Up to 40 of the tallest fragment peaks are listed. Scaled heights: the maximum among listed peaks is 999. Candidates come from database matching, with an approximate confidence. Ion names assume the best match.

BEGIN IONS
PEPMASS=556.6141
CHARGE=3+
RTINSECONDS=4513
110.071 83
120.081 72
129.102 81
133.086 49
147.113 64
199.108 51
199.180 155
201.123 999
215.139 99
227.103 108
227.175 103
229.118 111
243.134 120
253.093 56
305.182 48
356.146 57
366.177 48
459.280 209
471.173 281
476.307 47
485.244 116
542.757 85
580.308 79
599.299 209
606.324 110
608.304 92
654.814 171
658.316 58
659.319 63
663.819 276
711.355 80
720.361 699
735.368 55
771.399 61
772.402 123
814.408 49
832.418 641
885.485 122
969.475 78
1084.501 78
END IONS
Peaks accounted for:
110.071: imm H
120.081: imm F
129.102: y1-H2O
147.113: y1
199.108: int. PE-CO
199.180: int. IL-CO
201.123: a2
215.139: int. LE-CO
227.103: int. PE
227.175: int. IL
229.118: b2
243.134: int. LE
253.093: int. DH
305.182: y3
366.177: int. IDH
485.244: y9++
542.757: y10++
599.299: y11++
606.324: y6
654.814: y12-H2O++
663.819: y12++
711.355: y13-H2O++
720.361: y13++
735.368: y7
814.408: y8-H2O
832.418: y8
969.475: y9
1084.501: y10
Call: DILEIDHPEGPFGTK, 99%
Modifications: none
Molecular formula: C75H114N18O25
Mass error: +0.1 ppm
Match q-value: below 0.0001
Protein: Cytochrome c oxidase subunit 5b-2 (coxVb, Q0KKQ8)
Stretches of unproven order: D1-I2, G10-F12, G13-T14

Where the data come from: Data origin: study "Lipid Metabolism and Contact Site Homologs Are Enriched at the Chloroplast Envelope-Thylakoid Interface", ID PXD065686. The sample material stems from Lathyrus oleraceus. Experimental condition: material: chloroplast membrane fraction; extract: sucrose gradient membrane fraction, in-gel tryptic digest. Cleavage enzyme: trypsin. These spectra were measured on Orbitrap Eclipse.